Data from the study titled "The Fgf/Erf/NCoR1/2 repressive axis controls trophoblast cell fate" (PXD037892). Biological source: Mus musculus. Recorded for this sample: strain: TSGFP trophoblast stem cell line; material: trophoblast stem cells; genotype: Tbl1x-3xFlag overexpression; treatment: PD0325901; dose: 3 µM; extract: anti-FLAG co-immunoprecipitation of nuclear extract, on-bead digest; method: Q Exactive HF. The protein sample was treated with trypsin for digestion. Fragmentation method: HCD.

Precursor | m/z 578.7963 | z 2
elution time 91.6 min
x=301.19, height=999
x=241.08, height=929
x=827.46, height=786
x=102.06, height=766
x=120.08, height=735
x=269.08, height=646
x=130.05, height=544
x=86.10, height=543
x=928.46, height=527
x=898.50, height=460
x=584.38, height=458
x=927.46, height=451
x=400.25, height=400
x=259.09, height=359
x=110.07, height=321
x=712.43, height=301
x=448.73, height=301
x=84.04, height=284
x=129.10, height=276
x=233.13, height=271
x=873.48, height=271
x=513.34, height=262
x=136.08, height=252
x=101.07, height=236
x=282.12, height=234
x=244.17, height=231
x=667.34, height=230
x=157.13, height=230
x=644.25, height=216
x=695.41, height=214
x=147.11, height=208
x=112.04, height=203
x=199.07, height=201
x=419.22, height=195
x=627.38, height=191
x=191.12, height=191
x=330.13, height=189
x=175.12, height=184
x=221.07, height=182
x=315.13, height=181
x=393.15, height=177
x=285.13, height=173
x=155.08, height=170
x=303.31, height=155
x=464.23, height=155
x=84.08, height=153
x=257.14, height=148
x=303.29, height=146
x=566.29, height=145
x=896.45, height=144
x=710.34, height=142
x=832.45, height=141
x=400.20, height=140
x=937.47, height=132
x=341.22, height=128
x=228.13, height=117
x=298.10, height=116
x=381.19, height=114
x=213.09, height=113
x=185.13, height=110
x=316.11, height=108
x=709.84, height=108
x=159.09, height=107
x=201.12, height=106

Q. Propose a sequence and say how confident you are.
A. (+42.01)-SEADQALVGPK
Match confidence: 99%
Competing matches: nothing close

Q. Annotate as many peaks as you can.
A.
84.04 Imm-E-H2O
84.08 Imm-K-NH3
86.10 Imm-L/I
101.07 Imm-Q
102.06 a(1)
129.10 y(1)-H2O
130.05 b(1)
147.11 y(1)
155.08 int(GP)
157.13 int(AL-CO)
185.13 int(AL)
241.08 b(2)-H2O
244.17 y(2)
259.09 b(2)
298.10 int(EAD-H2O)
301.19 y(3)
315.13 int(ADQ)
316.11 int(EAD)
330.13 b(3)
341.22 int(ALVG)
400.25 y(4)
513.34 y(5)
584.38 y(6)
644.25 b(6)
695.41 y(7)-NH3
712.43 y(7)
827.46 y(8)
898.50 y(9)

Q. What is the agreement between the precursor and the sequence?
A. The theoretical m/z is 578.7959, which gives an error of +0.8 ppm.

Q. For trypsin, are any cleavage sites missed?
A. It has none.

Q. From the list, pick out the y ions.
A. y1, y2, y3, y4, y5, y6, y7, y8 and y9.